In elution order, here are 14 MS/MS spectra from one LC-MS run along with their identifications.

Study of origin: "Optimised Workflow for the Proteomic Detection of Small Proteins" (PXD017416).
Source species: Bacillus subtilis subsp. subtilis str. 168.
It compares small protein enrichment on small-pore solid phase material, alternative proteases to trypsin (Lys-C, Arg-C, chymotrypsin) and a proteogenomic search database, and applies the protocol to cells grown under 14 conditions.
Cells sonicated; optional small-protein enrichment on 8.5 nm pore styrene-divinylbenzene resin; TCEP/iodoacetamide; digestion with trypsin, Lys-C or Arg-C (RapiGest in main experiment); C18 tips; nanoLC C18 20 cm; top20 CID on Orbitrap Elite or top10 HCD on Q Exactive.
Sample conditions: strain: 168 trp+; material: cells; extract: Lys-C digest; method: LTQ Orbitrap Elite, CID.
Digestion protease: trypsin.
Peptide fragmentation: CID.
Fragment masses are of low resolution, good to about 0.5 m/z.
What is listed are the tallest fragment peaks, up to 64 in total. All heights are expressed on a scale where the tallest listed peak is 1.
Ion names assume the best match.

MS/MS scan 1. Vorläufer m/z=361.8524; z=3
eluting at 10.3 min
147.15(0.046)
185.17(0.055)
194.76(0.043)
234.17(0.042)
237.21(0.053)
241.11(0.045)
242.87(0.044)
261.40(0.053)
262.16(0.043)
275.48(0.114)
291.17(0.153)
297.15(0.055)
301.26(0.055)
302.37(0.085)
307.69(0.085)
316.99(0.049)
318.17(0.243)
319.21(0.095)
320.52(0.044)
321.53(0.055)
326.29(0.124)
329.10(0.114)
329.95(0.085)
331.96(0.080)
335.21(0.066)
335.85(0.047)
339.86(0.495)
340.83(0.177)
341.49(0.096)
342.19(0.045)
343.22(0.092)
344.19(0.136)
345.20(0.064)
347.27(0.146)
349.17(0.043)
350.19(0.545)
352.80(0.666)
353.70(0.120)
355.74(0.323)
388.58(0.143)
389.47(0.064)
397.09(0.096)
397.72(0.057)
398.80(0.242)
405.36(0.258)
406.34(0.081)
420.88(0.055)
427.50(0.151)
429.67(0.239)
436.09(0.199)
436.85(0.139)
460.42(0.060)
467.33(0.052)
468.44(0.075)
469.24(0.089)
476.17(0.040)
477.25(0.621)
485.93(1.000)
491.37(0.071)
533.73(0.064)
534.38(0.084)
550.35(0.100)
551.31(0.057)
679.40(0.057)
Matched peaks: 147.15: y1+ +K | 234.17: y2+ +S | 291.17: y3+ +G | 405.36: y4+ +N | 534.38: y5+ +E | 436.09: y8++ +HAE | 485.93: y9++ +V | 350.19: b3+ +LVH | 550.35: b5+ +AE | 679.40: b6+ +E | 339.86: b6++ | 397.09: b7++ +N | 469.24: b9++ +GS | 185.17: a2+ | 355.74: parent-H2O+++ | 406.34: y4+ isotope
Hits:
1) LVHAEENGSK	0.99
Explained intensity: 40%; Backbone bonds with an ion: 8 of 9; Taxon: Bacillus subtilis

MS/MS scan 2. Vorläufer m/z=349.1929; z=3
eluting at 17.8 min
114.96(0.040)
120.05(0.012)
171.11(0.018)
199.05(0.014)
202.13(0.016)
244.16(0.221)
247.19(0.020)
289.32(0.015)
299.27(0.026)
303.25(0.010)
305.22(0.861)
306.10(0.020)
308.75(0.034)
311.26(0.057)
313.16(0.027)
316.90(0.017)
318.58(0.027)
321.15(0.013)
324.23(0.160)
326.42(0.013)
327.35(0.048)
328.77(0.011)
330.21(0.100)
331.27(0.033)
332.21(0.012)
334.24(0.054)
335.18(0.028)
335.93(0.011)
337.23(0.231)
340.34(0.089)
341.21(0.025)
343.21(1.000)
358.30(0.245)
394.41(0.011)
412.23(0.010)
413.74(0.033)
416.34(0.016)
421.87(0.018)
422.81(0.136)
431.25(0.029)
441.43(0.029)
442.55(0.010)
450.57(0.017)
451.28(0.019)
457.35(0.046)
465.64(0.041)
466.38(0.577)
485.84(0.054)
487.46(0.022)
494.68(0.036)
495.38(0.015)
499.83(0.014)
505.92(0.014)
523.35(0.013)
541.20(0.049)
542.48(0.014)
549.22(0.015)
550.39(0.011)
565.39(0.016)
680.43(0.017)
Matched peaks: 487.46: y4+ | 244.16: y4++ | 308.75: y5++ +E | 358.30: y6++ +V | 422.81: y7++ +E | 466.38: y8++ +S | 494.68: y9++ +G | 330.21: y9+++ | 114.96: b2+ +GG | 324.23: y9-H2O+++ | 313.16: b4-H2O+ | 541.20: b6-H2O+ | 343.21: parent-H2O+++
Hits:
1) GGSEVEALRK	0.99
Explained intensity: 55%; Backbone bonds with an ion: 6 of 9; Taxon: Bacillus subtilis

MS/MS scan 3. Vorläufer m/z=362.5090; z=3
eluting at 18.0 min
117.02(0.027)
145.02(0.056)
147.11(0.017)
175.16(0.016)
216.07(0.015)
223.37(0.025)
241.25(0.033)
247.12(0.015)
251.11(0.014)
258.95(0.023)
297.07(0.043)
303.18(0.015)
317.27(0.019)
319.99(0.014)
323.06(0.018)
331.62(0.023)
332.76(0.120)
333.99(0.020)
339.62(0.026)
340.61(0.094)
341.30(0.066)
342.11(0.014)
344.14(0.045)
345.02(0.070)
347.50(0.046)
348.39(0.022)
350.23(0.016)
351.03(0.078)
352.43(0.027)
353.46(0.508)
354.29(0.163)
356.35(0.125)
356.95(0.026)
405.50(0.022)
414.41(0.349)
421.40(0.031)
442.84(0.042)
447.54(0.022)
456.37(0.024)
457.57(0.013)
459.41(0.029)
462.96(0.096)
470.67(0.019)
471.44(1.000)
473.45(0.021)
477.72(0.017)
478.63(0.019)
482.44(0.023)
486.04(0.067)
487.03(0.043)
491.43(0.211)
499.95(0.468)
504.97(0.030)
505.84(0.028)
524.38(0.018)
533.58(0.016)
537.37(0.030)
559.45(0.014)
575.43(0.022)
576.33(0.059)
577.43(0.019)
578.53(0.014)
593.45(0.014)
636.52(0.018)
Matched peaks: 332.76: y5++ | 414.41: y6++ +Y | 471.44: y7++ +N | 499.95: y8++ +G | 145.02: b2+ +SG | 456.37: b8++ | 117.02: a2+
Hits:
1) SGNYAFRDR	0.99
Explained intensity: 44%; Backbone bonds with an ion: 5 of 8; Taxon: Bacillus subtilis

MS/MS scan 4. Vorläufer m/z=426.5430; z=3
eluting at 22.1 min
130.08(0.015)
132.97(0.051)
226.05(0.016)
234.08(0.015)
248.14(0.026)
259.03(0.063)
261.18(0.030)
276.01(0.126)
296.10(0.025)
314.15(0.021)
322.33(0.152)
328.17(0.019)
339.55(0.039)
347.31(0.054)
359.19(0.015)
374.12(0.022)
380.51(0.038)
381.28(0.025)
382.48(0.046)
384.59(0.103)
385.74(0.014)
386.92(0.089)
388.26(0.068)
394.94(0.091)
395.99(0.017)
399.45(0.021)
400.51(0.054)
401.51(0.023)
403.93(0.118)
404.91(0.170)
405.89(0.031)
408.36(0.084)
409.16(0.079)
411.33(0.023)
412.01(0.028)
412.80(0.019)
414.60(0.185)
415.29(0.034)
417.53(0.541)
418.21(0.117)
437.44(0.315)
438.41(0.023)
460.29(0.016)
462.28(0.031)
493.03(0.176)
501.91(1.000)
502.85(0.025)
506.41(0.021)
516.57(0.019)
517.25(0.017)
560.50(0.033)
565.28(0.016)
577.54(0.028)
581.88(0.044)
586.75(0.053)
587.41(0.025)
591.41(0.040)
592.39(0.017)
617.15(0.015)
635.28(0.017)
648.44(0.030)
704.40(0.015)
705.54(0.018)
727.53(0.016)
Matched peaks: 322.33: y5++ | 386.92: y6++ +E | 437.44: y7++ +T | 501.91: y8++ +E | 581.88: y9++ +C(+57.02) | 276.01: b2+ +DC(+57.02) | 404.91: b3+ +E | 493.03: y8-H2O++ | 248.14: a2+ | 405.89: b3+ isotope
Hits:
1) DC(+57.02)ETEQRIVK	0.99
Explained intensity: 45%; Backbone bonds with an ion: 5 of 9; Taxon: Bacillus subtilis

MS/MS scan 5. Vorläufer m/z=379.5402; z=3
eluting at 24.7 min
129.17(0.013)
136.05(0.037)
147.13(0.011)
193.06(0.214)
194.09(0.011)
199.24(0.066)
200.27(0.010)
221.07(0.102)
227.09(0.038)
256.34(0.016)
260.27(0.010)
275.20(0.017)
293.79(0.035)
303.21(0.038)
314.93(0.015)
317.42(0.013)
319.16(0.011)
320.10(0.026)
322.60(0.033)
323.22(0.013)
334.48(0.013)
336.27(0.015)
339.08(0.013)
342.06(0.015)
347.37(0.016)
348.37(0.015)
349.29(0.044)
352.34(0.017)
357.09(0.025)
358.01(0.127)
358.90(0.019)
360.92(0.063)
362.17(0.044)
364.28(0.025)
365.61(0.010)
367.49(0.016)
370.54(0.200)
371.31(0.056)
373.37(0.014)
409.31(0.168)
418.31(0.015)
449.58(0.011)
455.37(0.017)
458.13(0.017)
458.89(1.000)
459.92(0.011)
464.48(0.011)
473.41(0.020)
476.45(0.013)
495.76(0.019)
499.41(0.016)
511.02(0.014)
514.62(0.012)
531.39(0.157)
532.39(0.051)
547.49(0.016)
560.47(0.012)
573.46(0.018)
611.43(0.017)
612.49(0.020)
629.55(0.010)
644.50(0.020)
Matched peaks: 409.31: y7++ | 458.89: y8++ +V | 221.07: b2+ +GY | 320.10: b3+ +V | 531.39: y9-H2O++ | 193.06: a2+ | 136.05: imm(Y)
Hits:
1) GYVNRADLTK	0.99
Explained intensity: 54%; Backbone bonds with an ion: 2 of 9; Taxon: Bacillus subtilis

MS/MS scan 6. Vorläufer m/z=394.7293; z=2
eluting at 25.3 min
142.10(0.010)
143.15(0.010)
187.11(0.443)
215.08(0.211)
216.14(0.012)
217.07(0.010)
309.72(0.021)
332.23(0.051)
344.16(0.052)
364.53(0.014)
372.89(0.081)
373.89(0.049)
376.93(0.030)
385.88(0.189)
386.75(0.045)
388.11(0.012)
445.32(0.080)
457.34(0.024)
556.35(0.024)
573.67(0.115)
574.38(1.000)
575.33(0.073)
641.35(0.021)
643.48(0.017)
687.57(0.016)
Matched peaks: 332.23: y3+ +GQK | 445.32: y4+ +I | 574.38: y5+ +E | 215.08: b2+ +TI | 457.34: b4+ +EI | 556.35: y5-H2O+ | 187.11: a2+ | 385.88: parent-H2O++ | 575.33: y5+ isotope
Hits:
1) TIEIGQK	0.98
Explained intensity: 80%; Backbone bonds with an ion: 3 of 6; Taxon: Bacillus subtilis

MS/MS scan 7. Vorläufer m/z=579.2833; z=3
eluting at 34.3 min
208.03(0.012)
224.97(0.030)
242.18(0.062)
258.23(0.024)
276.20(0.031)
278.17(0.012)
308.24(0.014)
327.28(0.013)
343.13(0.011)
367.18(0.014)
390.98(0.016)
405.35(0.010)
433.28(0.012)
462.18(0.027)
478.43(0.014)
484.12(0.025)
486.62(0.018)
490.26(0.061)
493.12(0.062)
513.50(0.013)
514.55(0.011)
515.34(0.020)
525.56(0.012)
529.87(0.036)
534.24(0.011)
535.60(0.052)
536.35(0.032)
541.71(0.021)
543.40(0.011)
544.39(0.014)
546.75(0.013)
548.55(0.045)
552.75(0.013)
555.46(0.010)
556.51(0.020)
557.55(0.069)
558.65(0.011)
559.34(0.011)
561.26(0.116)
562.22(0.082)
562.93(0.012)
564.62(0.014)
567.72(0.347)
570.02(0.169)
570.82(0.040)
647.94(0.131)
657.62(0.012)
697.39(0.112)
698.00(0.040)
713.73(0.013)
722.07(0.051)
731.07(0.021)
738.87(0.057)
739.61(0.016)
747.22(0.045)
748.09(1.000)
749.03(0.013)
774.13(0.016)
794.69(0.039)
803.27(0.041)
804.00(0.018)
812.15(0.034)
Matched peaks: 276.20: y2+ +EK | 567.72: y9++ | 647.94: y10++ +C(+57.02) | 697.39: y11++ +V | 748.09: y12++ +T | 812.15: y13++ +Q | 242.18: b2+ +LQ | 731.07: b12++ | 258.23: y2-H2O+
Hits:
1) LQTVC(+57.02)QAC(+57.02)IKEEEK	0.99
Explained intensity: 53%; Backbone bonds with an ion: 6 of 13; Taxon: Bacillus subtilis

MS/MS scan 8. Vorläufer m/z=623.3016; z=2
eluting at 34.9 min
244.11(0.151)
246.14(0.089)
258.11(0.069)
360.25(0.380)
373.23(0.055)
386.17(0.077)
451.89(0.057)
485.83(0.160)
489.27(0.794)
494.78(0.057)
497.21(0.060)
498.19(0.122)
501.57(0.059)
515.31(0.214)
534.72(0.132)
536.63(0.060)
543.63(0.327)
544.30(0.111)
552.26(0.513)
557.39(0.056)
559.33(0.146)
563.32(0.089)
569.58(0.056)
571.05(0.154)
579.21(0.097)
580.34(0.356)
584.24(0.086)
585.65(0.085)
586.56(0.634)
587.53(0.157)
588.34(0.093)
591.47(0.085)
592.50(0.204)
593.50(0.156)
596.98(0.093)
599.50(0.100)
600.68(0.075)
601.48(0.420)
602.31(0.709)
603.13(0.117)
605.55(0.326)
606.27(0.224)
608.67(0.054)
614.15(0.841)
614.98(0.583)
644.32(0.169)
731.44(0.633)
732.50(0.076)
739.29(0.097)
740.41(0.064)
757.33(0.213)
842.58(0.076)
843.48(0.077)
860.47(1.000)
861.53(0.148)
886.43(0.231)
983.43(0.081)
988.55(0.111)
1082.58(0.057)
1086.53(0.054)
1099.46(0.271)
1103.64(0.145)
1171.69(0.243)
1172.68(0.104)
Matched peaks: 246.14: y2+ +VK | 360.25: y3+ +N | 489.27: y4+ +E | 602.31: y5+ +L | 731.44: y6+ +E | 860.47: y7+ +E | 988.55: y8+ +Q | 494.78: y8++ | 1103.64: y9+ +D | 552.26: y9++ | 258.11: b3+ +AAD | 386.17: b4+ +Q | 515.31: b5+ +E | 644.32: b6+ +E | 757.33: b7+ +L | 886.43: b8+ +E | 1099.46: b10+ +NV | 842.58: y7-H2O+ | 843.48: y7-NH3+ | 1086.53: y9-NH3+ | 497.21: b5-H2O+ | 498.19: b5-NH3+ | 739.29: b7-H2O+ | 983.43: b9-NH3+ | 1082.58: b10-NH3+ | 614.15: parent-H2O++ | 603.13: y5+ isotope | 732.50: y6+ isotope | 861.53: y7+ isotope
Hits:
1) AADQEELENVK	0.99
Explained intensity: 56%; Backbone bonds with an ion: 9 of 10; Taxon: Bacillus subtilis

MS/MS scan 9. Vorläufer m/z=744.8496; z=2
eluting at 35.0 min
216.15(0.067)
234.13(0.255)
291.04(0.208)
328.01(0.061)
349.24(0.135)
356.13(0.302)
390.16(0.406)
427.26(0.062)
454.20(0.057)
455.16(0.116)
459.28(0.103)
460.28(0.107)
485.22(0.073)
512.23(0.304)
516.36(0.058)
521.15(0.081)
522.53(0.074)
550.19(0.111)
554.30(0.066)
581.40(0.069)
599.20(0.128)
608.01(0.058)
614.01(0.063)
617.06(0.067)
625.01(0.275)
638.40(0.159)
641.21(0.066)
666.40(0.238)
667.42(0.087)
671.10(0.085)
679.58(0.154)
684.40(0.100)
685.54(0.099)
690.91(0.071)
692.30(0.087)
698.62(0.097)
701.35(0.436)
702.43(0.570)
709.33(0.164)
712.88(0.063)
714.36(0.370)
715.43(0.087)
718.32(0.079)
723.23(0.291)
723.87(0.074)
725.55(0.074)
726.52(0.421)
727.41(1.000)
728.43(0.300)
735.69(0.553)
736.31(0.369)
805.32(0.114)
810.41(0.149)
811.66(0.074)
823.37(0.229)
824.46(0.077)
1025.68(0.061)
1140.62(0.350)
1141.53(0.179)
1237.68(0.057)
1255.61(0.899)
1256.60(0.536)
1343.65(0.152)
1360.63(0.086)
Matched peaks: 234.13: y2+ +SK | 349.24: y3+ +D | 521.15: y5+ +GD | 736.31: y8+ +GGT | 823.37: y9+ +S | 625.01: y13++ | 454.20: b4+ | 666.40: b6+ +LV | 810.41: b8+ +SG | 1025.68: b11+ +GTG | 1140.62: b12+ +D | 1255.61: b13+ +D | 216.15: y2-H2O+ | 718.32: y8-H2O+ | 805.32: y9-H2O+ | 1360.63: y14-NH3+ | 550.19: b5-NH3+ | 1237.68: b13-H2O+ | 638.40: a6+ | 735.69: parent-H2O++ | 667.42: b6+ isotope | 824.46: y9+ isotope | 1141.53: b12+ isotope | 1256.60: b13+ isotope
Hits:
1) (-17.03)-QEGRLVSGGTGDDSK	0.99
Explained intensity: 42%; Backbone bonds with an ion: 9 of 14; Taxon: Bacillus subtilis

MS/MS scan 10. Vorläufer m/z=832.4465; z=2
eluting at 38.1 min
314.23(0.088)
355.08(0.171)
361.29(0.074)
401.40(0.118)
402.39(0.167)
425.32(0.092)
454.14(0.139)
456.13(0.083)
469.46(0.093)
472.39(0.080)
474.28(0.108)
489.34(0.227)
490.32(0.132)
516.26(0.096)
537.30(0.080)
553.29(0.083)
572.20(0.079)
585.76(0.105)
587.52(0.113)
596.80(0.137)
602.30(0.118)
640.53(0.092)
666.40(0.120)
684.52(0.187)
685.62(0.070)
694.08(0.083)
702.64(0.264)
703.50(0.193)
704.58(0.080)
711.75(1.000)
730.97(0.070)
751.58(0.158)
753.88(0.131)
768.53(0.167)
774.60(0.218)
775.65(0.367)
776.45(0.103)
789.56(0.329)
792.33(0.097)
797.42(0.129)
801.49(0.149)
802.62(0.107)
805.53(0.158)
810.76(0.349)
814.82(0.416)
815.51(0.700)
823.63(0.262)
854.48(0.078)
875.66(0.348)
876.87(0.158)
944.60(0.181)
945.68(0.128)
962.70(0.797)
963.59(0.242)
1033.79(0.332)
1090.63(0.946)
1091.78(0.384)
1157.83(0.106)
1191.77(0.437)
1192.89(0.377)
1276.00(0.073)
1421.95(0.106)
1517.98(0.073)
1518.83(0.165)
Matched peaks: 402.39: y3+ +RVK | 489.34: y4+ +S | 602.30: y5+ +I | 774.60: y7+ +AT | 875.66: y8+ +T | 962.70: y9+ +S | 1033.79: y10+ +A | 1090.63: y11+ +G | 1191.77: y12+ +T | 1421.95: y14+ +TE | 711.75: y14++ | 789.56: b8+ | 1517.98: b15+ | 472.39: y4-NH3+ | 684.52: b7-H2O+ | 702.64: b7+ or y14-H2O++ | 823.63: parent-H2O++ | 963.59: y9+ isotope | 1091.78: y11+ isotope | 1192.89: y12+ isotope
Hits:
1) IETETGASTATISRVK	0.99
Explained intensity: 52%; Backbone bonds with an ion: 11 of 15; Taxon: Bacillus subtilis

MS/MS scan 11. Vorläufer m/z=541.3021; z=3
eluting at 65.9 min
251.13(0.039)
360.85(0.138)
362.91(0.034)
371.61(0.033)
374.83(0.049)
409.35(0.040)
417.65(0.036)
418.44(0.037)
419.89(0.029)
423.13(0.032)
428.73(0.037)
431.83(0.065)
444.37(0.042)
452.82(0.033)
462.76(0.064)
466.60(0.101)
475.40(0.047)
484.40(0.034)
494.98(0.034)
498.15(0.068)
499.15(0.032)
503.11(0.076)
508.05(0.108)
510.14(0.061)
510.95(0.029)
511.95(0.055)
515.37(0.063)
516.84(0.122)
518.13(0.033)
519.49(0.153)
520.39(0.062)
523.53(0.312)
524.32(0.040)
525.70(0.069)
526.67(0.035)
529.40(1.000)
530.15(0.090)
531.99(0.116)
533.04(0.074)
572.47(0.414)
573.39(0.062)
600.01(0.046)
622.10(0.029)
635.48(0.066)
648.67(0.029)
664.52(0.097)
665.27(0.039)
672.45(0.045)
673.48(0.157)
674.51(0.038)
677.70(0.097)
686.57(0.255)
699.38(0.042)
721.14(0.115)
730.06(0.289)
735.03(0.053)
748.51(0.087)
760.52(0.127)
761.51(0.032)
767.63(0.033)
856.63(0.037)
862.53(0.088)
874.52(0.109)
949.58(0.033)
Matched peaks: 444.37: y4+ | 515.37: y5+ +A | 572.47: y6+ +G | 673.48: y7+ +T | 760.52: y8+ +S | 874.52: y9+ +N | 622.10: y12++ +RVL | 686.57: y13++ +E | 251.13: b2+ +YS | 635.48: b5+ +ERV | 748.51: b6+ +L | 862.53: b7+ +N | 431.83: b7++ | 949.58: b8+ +S | 475.40: b8++ | 677.70: y13-H2O++ | 721.14: y14-H2O++ | 466.60: b8-H2O++ | 516.84: b9-H2O++ | 573.39: y6+ isotope | 674.51: y7+ isotope | 761.51: y8+ isotope
Hits:
1) YSERVLNSTGALALK	0.99
Explained intensity: 37%; Backbone bonds with an ion: 9 of 14; Taxon: Bacillus subtilis

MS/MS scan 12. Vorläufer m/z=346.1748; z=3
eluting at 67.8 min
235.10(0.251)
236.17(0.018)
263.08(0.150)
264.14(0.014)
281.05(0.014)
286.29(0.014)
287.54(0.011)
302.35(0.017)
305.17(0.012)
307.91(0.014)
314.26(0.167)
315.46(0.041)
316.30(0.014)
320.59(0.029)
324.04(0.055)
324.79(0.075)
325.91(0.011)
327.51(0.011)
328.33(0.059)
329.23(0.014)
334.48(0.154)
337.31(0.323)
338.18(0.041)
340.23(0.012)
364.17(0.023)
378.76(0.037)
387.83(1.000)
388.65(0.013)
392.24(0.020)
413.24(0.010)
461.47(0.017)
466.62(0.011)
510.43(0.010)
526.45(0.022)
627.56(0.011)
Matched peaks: 526.45: y4+ | 314.26: y5++ +T | 387.83: y6++ +F | 263.08: b2+ +DF | 378.76: y6-H2O++ | 235.10: a2+
Hits:
1) DFFTLHEK	0.99
Explained intensity: 60%; Backbone bonds with an ion: 3 of 7; Taxon: Bacillus subtilis

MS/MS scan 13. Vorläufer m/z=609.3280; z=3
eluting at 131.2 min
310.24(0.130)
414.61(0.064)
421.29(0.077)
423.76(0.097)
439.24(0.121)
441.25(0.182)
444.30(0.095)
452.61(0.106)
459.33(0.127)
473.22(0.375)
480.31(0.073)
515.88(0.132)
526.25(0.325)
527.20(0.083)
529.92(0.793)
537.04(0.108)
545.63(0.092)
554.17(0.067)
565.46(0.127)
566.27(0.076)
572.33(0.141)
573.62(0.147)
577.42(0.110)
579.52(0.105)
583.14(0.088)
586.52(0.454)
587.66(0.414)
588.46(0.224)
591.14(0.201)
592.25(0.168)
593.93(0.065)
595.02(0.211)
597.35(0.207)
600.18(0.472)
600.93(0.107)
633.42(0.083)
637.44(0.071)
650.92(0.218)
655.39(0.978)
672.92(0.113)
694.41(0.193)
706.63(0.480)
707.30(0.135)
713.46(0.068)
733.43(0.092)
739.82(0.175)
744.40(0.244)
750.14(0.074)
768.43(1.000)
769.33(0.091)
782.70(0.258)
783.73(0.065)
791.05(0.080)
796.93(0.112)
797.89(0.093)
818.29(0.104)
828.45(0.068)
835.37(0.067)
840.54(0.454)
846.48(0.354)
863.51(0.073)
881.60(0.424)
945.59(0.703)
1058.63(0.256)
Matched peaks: 310.24: y2+ +YK | 439.24: y3+ +E | 526.25: y4+ +S | 655.39: y5+ +E | 768.43: y6+ +L | 881.60: y7+ +L | 441.25: y7++ | 846.48: b8+ | 423.76: b8++ | 945.59: b9+ +V | 473.22: b9++ | 1058.63: b10+ +L | 529.92: b10++ | 586.52: b11++ +L | 650.92: b12++ +E | 694.41: b13++ +S | 840.54: b15++ +EY | 421.29: y3-H2O+ | 637.44: y5-H2O+ | 863.51: y7-H2O+ | 577.42: b11-H2O++ | 750.14: b14-H2O++ | 527.20: y4+ isotope | 769.33: y6+ isotope
Hits:
1) AVVRDFSAVLLESEYK	0.99
Explained intensity: 57%; Backbone bonds with an ion: 8 of 15; Taxon: Bacillus subtilis

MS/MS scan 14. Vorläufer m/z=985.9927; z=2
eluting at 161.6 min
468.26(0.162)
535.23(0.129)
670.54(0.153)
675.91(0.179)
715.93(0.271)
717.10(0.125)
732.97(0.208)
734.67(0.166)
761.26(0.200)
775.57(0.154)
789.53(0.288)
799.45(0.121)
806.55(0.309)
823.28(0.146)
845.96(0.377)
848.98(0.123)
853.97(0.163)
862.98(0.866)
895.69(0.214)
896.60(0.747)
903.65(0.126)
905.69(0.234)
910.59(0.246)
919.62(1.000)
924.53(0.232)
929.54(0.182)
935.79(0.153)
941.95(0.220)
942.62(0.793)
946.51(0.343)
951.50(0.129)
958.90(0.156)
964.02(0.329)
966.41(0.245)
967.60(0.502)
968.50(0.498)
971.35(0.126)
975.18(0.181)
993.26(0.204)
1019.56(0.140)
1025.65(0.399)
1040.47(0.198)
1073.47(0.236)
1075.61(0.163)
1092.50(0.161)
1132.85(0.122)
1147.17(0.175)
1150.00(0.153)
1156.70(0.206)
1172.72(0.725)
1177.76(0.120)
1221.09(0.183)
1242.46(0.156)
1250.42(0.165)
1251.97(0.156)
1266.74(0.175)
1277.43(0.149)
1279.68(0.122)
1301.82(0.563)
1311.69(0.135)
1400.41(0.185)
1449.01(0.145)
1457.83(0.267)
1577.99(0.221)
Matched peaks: 799.45: y6+ | 946.51: y7+ +F | 1075.61: y8+ +E | 1457.83: y11+ +RLL | 896.60: b8+ | 1025.65: b9+ +E | 1172.72: b10+ +F | 1577.99: b13+ +EFE | 789.53: b13++ | 862.98: b14++ +F | 670.54: b6+ or y5+ | 919.62: b15++ or y15-H2O++ | 1301.82: y10+ or b11+
Hits:
1) DGDIIRLLEFEFEFID	0.99
Explained intensity: 36%; Backbone bonds with an ion: 6 of 15; Taxon: Bacillus subtilis